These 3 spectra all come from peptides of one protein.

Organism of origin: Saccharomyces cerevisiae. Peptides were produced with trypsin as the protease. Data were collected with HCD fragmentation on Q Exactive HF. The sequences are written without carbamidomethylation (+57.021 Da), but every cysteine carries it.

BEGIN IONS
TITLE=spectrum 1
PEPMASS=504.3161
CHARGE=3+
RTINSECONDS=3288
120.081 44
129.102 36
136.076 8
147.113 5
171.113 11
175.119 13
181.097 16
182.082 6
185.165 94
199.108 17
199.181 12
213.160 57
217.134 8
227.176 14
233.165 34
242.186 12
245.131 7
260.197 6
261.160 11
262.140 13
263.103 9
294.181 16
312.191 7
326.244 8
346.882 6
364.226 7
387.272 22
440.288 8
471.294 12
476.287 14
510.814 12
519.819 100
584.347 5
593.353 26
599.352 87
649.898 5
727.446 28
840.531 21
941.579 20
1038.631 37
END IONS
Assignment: VLLFPTLKPDVLR (firm, 99%)
What each peak is: 120.081 imm F | 171.113 int(PT-CO) | 175.119 y1 | 181.097 int(PT-H2O) | 185.165 a2 | 199.108 int(PT) | 199.181 int(LL-CO) | 213.160 b2 | 227.176 int(LL) | 233.165 int(LF-CO) | 242.186 int(LK) | 261.160 int(LF) | 294.181 int(PTL-H2O) | 312.191 int(PTL) | 326.244 b3 | 364.226 y6^2 | 387.272 y3 | 440.288 int(PTLK) | 471.294 y8^2 | 510.814 y9-H2O^2 | 519.819 y9^2 | 584.347 y10-H2O^2 | 593.353 y10^2 | 599.352 y5 | 649.898 y11^2 | 727.446 y6 | 840.531 y7 | 941.579 y8 | 1038.631 y9

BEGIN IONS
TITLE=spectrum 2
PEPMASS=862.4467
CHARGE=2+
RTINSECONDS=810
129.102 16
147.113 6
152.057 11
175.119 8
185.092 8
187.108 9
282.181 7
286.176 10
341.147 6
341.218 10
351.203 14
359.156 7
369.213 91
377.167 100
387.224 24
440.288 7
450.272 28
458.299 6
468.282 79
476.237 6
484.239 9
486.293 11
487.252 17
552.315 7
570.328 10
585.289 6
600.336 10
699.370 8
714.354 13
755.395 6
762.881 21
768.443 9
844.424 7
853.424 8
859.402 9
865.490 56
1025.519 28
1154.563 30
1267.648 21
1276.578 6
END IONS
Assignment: VDNKLECPPPLTNAR (firm, 99%)
What each peak is: 175.119 y1 | 187.108 a2 | 552.315 b5-H2O | 570.328 b5 | 699.370 b6 | 755.395 y13^2 | 768.443 y7 | 859.402 b7 | 865.490 y8 | 1025.519 y9 | 1154.563 y10 | 1267.648 y11

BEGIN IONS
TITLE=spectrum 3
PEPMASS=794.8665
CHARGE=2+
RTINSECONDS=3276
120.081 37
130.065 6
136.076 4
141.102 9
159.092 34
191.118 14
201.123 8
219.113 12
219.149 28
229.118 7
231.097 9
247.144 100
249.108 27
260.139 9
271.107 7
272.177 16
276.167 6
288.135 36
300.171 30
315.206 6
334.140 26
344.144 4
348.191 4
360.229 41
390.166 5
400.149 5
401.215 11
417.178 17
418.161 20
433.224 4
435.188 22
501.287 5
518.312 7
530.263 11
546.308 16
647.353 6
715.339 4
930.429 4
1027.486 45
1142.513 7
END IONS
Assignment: FADLDPSQYFETR (firm, 99%)
What each peak is: 120.081 imm F | 136.076 imm Y | 191.118 a2 | 219.113 b2 | 276.167 y2 | 334.140 b3 | 344.144 int(DLD) | 715.339 y5 | 930.429 y7 | 1027.486 y8 | 1142.513 y9

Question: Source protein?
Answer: Lysine--tRNA ligase, cytoplasmic (KRS1, P15180).

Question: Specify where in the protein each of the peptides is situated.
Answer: FADLDPSQYFETR (65-77), VDNKLECPPPLTNAR (432-446), VLLFPTLKPDVLR (570-582).

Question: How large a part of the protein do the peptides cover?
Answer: The peptides include 41 of the 591 residues of the protein (7%).